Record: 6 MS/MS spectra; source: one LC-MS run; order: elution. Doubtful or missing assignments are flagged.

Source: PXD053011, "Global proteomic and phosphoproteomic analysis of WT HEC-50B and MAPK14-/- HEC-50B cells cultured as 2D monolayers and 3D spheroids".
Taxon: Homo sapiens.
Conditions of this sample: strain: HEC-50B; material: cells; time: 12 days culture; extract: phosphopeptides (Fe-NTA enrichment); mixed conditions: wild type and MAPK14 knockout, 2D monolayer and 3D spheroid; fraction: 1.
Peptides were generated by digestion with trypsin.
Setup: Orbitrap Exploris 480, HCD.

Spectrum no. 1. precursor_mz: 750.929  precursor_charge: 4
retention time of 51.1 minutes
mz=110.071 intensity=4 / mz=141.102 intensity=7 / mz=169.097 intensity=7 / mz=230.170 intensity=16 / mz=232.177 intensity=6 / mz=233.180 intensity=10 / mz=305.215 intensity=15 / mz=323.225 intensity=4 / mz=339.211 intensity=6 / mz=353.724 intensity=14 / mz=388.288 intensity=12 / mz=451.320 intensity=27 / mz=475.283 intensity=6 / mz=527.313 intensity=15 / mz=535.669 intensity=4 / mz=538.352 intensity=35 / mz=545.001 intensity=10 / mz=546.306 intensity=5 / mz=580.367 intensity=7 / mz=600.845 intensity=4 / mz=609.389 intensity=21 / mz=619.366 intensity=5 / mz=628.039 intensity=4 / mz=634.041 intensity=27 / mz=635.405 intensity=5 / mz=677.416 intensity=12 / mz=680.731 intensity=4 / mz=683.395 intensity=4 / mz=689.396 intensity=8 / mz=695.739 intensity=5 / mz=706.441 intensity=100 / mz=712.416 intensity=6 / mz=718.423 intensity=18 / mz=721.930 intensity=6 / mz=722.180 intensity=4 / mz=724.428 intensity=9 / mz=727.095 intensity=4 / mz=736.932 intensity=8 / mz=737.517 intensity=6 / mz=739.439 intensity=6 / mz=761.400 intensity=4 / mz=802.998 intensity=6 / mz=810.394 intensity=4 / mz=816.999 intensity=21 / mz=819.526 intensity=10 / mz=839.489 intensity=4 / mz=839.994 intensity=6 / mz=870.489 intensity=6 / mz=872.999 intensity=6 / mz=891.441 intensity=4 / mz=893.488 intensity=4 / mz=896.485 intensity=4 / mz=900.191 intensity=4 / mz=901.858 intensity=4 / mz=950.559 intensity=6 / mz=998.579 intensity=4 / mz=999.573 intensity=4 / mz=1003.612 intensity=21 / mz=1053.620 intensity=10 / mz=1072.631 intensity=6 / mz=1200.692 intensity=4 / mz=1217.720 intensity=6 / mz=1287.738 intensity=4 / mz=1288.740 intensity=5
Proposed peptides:
- [TMTpro]-K[TMTpro]SGGDFK[TMTpro]PTS[Phospho]PSLPASK[TMTpro], 95%
Theoretical neutral mass: 2999.6839 Da | Measured neutral mass: 2999.687 Da | Order not shown by the fragments: S2-D5, P8-S10, P11-S12
Identified fragments: 706.441 is y4, 538.352 is y2, 451.320 is y1, 609.389 is y3, 1003.612 is y7, 816.999 is b7++, 305.215 is whole tag, 527.313 is b5++, 353.724 is y4++, 1053.620 is b5, 819.526 is y5, 545.001 is b7+++, 141.102 is internal-PA-CO, 169.097 is internal-PA, 1072.631 is y8-H3PO4, 950.559 is b10-H3PO4++, 737.517 is b1, 600.845 is b6++, 1200.692 is b6

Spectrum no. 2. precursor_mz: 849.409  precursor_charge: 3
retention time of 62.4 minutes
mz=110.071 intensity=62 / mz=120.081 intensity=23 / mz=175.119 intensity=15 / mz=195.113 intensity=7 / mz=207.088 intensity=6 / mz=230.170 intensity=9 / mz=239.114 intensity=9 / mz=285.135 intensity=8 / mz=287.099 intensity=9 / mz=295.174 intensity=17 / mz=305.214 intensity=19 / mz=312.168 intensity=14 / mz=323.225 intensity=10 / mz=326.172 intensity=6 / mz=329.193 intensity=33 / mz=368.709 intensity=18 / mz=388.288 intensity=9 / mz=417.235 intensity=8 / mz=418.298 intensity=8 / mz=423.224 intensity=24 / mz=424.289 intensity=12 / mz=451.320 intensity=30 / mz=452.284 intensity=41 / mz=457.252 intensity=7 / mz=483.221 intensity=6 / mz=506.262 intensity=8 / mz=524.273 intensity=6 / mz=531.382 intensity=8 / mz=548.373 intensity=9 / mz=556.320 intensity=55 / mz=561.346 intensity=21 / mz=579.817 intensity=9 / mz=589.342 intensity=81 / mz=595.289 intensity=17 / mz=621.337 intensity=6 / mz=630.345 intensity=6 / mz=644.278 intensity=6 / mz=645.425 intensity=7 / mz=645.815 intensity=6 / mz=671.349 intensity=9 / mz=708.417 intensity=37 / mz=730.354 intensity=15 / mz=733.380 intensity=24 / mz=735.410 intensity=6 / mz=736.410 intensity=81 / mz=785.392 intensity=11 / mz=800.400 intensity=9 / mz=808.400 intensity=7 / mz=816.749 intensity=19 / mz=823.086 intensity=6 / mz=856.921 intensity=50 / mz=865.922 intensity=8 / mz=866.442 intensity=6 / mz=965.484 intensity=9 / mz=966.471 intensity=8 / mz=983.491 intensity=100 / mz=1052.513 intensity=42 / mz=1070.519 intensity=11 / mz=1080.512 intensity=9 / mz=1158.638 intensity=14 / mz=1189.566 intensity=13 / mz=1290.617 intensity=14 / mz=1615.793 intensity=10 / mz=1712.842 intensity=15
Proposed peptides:
- [TMTpro]-FHFPPLDTHS[Phospho]PTNDVQPGR, 99%
Theoretical neutral mass: 2545.2076 Da | Measured neutral mass: 2545.205 Da | Order not shown by the fragments: P5-D7, H9-S10, P11-T12, P17-G18
Identified fragments: 983.491 is y9, 736.410 is b3, 589.342 is b2, 110.071 is imm. H, 556.320 is y5, 856.921 is y16-H3PO4++, 1052.513 is y10-H3PO4, 452.284 is b1, 708.417 is a3, 329.193 is y3, 733.380 is b10-H3PO4++, 423.224 is internal-PPLD, 120.081 is imm. F, 561.346 is a2, 816.749 is precursor-H3PO4+++, 305.214 is whole tag, 368.709 is b3++, 595.289 is y11-H3PO4++, 295.174 is b2++, 175.119 is y1, 1712.842 is y16-H3PO4, 1290.617 is y12-H3PO4, 312.168 is y3-NH3, 1189.566 is y11-H3PO4, 424.289 is a1, 785.392 is y7, 1615.793 is y15-H3PO4, 239.114 is internal-TH, 579.817 is b7++, 671.349 is y6, 965.484 is y9-H2O, 417.235 is b4++, 966.471 is y9-NH3, 285.135 is internal-HF, 457.252 is y4, 808.400 is y15-H3PO4++, 195.113 is internal-PP, 630.345 is b8++, 645.815 is y12-H3PO4++, 644.278 is y11++, 524.273 is internal-PPLDT, 621.337 is b8-H2O++, 326.172 is internal-PLD

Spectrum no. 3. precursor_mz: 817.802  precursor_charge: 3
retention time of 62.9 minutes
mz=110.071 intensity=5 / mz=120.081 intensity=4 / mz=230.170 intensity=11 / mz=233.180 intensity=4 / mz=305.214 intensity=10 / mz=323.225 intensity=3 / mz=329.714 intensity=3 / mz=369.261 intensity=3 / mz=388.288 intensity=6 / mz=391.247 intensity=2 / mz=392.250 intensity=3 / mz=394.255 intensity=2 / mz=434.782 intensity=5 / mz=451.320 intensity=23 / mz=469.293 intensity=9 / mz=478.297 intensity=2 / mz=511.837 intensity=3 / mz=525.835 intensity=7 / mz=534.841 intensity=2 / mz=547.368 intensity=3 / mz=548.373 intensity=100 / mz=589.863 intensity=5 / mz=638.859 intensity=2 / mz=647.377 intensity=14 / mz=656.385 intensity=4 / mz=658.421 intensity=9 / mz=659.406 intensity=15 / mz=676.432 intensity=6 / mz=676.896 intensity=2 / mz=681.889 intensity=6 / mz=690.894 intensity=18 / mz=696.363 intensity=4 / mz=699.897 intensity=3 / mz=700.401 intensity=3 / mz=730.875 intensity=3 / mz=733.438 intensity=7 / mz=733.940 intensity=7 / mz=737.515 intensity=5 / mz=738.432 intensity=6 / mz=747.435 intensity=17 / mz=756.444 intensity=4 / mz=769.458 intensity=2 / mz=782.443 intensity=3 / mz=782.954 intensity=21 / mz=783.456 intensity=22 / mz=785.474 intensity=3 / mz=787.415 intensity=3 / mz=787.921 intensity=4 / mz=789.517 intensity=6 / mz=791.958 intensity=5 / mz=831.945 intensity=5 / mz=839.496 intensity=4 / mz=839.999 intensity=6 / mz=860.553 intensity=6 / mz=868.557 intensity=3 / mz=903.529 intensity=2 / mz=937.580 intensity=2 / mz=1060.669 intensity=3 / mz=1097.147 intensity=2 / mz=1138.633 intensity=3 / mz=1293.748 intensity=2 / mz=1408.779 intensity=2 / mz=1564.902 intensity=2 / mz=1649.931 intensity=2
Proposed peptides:
- [TMTpro]-K[TMTpro]MS[Phospho]IQDSLALQPK[TMTpro], 99%
Theoretical neutral mass: 2450.3790 Da | Measured neutral mass: 2450.384 Da | Order not shown by the fragments: S3-Q5, S7-L8
Identified fragments: 548.373 is y2, 451.320 is y1, 783.456 is b9-H3PO4++ isotope, 782.954 is b9-H3PO4++, 690.894 is b7-H3PO4++, 747.435 is b8-H3PO4++, 659.406 is y3-NH3, 647.377 is b6-H3PO4++, 305.214 is whole tag, 658.421 is y3-H2O, 469.293 is b3-H3PO4++, 525.835 is b4-H3PO4++, 789.517 is y4, 839.999 is b10-H3PO4++ isotope, 676.432 is y3, 860.553 is y5, 434.782 is b2++, 589.863 is b5-H3PO4++, 831.945 is b9++, 737.515 is b1, 839.496 is b10-H3PO4++, 696.363 is b6++, 787.921 is b8-H2O++ isotope, 787.415 is b8-H2O++, 730.875 is b7-H2O++, 1060.669 is y7, 369.261 is b1++, 868.557 is b2, 903.529 is b11-H3PO4++, 1293.748 is b6-H3PO4, 638.859 is b5++, 1564.902 is b9-H3PO4, 937.580 is b3-H3PO4

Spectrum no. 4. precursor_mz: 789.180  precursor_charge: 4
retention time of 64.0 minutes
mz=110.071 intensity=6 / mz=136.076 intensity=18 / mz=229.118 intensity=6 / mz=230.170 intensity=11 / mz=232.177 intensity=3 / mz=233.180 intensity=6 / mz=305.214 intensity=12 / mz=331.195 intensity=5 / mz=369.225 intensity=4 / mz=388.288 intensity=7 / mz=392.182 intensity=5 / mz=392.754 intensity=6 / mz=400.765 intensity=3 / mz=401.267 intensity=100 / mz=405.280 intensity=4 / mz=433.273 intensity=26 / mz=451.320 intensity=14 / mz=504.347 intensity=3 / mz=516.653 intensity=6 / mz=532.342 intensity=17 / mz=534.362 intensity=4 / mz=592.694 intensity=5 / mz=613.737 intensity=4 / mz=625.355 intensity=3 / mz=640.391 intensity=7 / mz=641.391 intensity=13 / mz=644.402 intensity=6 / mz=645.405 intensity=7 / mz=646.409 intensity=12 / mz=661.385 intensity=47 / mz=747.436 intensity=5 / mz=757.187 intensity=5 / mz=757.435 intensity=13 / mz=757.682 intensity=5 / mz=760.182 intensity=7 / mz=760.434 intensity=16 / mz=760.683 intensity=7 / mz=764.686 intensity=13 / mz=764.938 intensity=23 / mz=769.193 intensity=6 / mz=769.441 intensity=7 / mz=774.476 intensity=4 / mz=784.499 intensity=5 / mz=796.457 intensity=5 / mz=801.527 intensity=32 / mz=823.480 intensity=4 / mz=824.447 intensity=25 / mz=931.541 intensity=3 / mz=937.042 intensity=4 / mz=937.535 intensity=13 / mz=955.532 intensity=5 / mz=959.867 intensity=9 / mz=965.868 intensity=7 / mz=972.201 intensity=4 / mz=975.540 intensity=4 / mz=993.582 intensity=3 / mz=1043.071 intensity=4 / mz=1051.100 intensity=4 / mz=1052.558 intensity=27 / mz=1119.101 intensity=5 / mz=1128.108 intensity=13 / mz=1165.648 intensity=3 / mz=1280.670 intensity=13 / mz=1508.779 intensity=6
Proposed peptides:
- [TMTpro]-QVEYLDLDLDSGK[TMTpro]ST[Phospho]PPRK[TMTpro], 75%
- [TMTpro]-QVEYLDLDLDSGK[TMTpro]S[Phospho]TPPRK[TMTpro], 15%
- [TMTpro]-QVEYLDLDLDS[Phospho]GK[TMTpro]STPPRK[TMTpro], 5%
Measured neutral mass: 3152.691 Da
Identified fragments (top candidate): 401.267 is y4++, 661.385 is b3, 801.527 is y4, 1052.558 is b6, 433.273 is b1, 824.447 is b4, 764.938 is precursor-H3PO4++++ isotope, 136.076 is imm. Y, 532.342 is b2, 451.320 is y1, 1128.108 is b15-H3PO4++, 1280.670 is b8, 764.686 is precursor-H3PO4++++, 937.535 is b5, 305.214 is whole tag, 1508.779 is b10, 392.754 is y4-NH3++, 229.118 is internal-VE, 784.499 is y4-NH3, 392.182 is internal-VEY, 796.457 is a4, 774.476 is y9-H3PO4++, 1043.071 is b13++, 405.280 is a1, 1165.648 is b7, 504.347 is a2, 625.355 is y11+++

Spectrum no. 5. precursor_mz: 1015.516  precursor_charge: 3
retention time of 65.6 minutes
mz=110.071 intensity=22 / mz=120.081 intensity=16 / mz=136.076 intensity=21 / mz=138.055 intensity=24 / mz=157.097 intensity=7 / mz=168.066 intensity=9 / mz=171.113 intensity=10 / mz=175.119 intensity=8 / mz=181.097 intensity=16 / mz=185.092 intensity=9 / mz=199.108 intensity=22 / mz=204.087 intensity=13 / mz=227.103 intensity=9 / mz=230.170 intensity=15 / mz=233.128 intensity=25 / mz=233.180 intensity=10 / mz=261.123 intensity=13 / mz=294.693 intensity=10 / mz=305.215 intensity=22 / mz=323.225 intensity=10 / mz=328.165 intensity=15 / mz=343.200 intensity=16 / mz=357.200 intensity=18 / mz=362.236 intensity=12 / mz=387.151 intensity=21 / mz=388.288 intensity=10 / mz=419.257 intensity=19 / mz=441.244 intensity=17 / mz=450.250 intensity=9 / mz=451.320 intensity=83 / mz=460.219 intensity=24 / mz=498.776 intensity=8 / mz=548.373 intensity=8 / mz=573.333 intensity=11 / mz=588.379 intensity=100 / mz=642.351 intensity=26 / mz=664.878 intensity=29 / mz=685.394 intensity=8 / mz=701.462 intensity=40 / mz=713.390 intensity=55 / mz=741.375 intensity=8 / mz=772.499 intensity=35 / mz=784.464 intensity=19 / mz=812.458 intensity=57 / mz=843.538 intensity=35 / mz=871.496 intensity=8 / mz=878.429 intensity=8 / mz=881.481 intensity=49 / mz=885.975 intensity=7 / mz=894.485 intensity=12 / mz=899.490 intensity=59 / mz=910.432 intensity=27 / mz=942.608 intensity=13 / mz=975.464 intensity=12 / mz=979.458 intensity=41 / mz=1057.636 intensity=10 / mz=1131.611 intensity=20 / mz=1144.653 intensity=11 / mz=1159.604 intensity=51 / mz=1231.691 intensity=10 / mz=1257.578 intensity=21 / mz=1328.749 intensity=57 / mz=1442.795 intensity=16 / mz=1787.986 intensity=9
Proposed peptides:
- [TMTpro]-GGPGS[Phospho]AVSPYPTFNPSSDVAALHK[TMTpro], 99%
Theoretical neutral mass: 3043.5301 Da | Measured neutral mass: 3043.526 Da | Order not shown by the fragments: P3-G4, S5-V7, S8-Y10, P11-F13
Identified fragments: 588.379 is y2, 451.320 is y1, 899.490 is b8-H3PO4, 1328.749 is y10, 812.458 is b7-H3PO4, 713.390 is b6-H3PO4, 1159.604 is b10-H3PO4, 979.458 is b8-H2O, 701.462 is y3, 843.538 is y5, 772.499 is y4, 664.878 is y10++, 910.432 is b7, 642.351 is b5-H3PO4, 233.128 is internal-PY-CO, 460.219 is internal-PTFN, 199.108 is internal-PT, 305.215 is whole tag, 110.071 is imm. H, 387.151 is internal-PSSD, 136.076 is imm. Y, 1257.578 is b10, 419.257 is b2, 120.081 is imm. F, 1442.795 is y11, 181.097 is internal-PT-H2O, 942.608 is y6, 261.123 is internal-PY, 362.236 is b1, 894.485 is y14++, 573.333 is b4, 1144.653 is y8, 1057.636 is y7, 1231.691 is y9, 171.113 is internal-AV, 294.693 is y2++, 185.092 is internal-SP, 157.097 is internal-SP-CO, 885.975 is y14-NH3++

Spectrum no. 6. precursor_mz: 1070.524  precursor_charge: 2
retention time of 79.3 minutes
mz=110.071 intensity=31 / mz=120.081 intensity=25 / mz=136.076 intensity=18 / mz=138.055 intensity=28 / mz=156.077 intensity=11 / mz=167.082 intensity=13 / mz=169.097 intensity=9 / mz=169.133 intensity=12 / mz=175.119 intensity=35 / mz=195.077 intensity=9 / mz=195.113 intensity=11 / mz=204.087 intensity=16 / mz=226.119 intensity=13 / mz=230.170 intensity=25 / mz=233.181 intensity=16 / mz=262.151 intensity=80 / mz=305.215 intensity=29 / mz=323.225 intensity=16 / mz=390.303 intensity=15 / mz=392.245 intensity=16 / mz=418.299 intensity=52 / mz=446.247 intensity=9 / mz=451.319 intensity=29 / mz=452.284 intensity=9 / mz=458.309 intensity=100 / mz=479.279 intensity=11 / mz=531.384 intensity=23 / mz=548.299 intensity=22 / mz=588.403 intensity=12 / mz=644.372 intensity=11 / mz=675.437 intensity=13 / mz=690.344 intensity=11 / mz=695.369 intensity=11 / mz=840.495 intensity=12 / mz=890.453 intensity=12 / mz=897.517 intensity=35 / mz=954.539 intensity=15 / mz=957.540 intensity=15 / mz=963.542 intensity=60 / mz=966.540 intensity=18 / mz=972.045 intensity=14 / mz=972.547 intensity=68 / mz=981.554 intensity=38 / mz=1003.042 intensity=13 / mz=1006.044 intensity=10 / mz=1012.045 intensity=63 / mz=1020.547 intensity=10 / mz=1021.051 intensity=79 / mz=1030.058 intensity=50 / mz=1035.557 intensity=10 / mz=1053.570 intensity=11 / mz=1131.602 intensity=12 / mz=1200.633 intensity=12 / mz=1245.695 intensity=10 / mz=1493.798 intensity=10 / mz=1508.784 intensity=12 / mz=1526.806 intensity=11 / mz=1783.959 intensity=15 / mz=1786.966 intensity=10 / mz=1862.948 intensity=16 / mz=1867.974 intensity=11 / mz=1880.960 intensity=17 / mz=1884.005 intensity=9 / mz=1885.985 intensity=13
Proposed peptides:
- [TMTpro]-LLGSS[Phospho]FSS[Phospho]GPVADGIIR, 90%
- [TMTpro]-LLGSS[Phospho]FS[Phospho]SGPVADGIIR, 5%
Theoretical neutral mass: 2139.0339 Da | Measured neutral mass: 2139.033 Da | Order not shown by the fragments: S5-S8, P10-V11, A12-D13, G14-I16
Identified fragments (top candidate): 458.309 is y4, 418.299 is b1, 175.119 is y1, 897.517 is y9, 305.215 is whole tag, 120.081 is imm. F, 531.384 is b2, 966.540 is y10-H3PO4, 390.303 is a1, 675.437 is b4, 840.495 is y8, 1200.633 is y12-H3PO4, 588.403 is b3, 1053.570 is y11-H3PO4, 644.372 is y6